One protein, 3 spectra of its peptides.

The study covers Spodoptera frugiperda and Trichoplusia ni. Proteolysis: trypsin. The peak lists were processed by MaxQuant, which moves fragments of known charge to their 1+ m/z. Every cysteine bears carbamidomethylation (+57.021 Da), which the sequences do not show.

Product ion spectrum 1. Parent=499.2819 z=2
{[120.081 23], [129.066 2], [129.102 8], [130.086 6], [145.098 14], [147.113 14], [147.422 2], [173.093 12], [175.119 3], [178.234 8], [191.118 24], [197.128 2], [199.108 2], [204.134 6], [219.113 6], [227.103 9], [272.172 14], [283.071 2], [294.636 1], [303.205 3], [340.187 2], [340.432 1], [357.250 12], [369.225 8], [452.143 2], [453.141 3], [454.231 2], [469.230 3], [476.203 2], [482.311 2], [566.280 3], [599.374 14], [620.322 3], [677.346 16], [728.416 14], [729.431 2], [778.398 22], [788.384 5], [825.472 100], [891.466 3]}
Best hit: ATPEIEPIK [99%]
Annotated peaks:
- y1-H2O, 129.102
- y1-NH3, 130.086
- a2, 145.098
- y1, 147.113
- b2, 173.093
- internal TP, 199.108
- internal PE, 227.103
- internal PEI, 340.187
- y3, 357.250
- internal PEIE, 469.230
- internal PEIEP, 566.280
- y5, 599.374
- y6, 728.416
- y7, 825.472

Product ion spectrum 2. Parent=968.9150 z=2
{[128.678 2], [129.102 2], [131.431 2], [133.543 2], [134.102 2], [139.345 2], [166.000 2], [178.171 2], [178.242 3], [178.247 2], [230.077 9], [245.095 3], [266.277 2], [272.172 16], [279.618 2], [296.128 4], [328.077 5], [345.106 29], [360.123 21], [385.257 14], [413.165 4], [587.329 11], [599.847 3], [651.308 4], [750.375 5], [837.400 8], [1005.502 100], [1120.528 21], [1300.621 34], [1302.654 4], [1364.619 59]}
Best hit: DNDLDPM(ox)DPASYSDIPR [99%]
Annotated peaks:
- b2, 230.077
- internal PM(ox), 245.095
- y2, 272.172
- b3-NH3, 328.077
- b3, 345.106
- internal DPM(ox), 360.123
- y3, 385.257
- y6, 750.375
- y9, 1005.502
- y10, 1120.528
- y12-CH4SO, 1300.621
- y12, 1364.619

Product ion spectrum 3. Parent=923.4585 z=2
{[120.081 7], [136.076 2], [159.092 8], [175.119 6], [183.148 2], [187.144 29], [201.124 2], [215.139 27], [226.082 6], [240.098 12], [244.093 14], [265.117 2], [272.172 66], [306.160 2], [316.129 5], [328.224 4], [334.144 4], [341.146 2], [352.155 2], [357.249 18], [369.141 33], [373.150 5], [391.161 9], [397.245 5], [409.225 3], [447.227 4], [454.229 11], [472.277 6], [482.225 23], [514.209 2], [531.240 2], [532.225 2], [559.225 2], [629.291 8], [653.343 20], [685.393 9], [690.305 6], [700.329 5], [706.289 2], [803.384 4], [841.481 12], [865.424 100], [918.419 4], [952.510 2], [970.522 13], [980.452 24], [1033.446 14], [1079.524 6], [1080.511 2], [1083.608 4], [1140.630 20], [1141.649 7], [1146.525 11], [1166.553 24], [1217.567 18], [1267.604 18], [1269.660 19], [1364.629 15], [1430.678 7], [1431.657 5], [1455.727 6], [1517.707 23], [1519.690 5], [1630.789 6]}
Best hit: ENFWEGIEGVNVDPIK [99%]
Annotated peaks:
- F immonium, 120.081
- W immonium, 159.092
- b2-H2O, 226.082
- b2, 244.093
- y3, 357.249
- b3-H2O, 373.150
- b3, 391.161
- y4, 472.277
- b4-H2O, 559.225
- y6, 685.393
- b5, 706.289
- y8, 841.481
- y9-H2O, 952.510
- y9, 970.522
- y10, 1083.608
- y11, 1140.630
- y12, 1269.660
- y13, 1455.727

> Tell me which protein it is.
Polyglutamine-binding protein 1 (LOC113504893, A0A7E5WR25, Trichoplusia ni).

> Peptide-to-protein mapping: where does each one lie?
ATPEIEPIK (19-27), ENFWEGIEGVNVDPIK (54-69), DNDLDPMDPASYSDIPR (214-230).

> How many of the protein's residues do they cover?
42 of 277 residues, which is 15%.